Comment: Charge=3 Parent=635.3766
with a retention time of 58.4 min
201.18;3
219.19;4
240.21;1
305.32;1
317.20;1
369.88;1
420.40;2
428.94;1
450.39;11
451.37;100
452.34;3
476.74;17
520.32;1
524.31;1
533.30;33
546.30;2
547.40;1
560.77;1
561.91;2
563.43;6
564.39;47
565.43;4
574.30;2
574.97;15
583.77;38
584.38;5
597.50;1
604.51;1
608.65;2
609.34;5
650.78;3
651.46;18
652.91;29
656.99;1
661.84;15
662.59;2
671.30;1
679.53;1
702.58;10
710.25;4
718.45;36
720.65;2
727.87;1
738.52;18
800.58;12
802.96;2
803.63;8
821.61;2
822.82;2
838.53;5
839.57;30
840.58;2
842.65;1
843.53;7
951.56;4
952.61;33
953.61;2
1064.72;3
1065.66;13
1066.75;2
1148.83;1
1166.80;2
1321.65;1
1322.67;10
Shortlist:
#1 (itraq8)-EYIEIITSSIK(itraq8) (prob. 0.99)
Modifications: an iTRAQ 8-plex tag on the N-terminus and an iTRAQ 8-plex tag on K11 | Monoisotopic mass: 1903.1128 Da | Mass error: -2.5 ppm | Intensity explained: 72% | Source protein: Protein BRICK1 (Brk1, A6IBT1) | Protein positions: 20-30 | Measured neutral mass: 1903.108 Da
Ion assignments:
ion	m/z
y1	451.37
y1 13C	452.34
b5++ or y6++	476.74
y7++ or b6++	533.30
y2	564.39
y2 13C	565.43
b7-H2O++	574.97
b7++	583.77
y3	651.46
b9-H2O++	661.84
b10-H2O++	718.45
y4	738.52
y5	839.57
y5 13C	840.58
y6 or b5	952.61
b6 or y7	1065.66
b9-H2O	1322.67

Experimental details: Sample source (organism): Rattus rattus. Enzyme used for proteolysis: trypsin. Instrument: LTQ Orbitrap Velos; fragmentation: CID. Fragment m/z values are accurate only to about 0.5.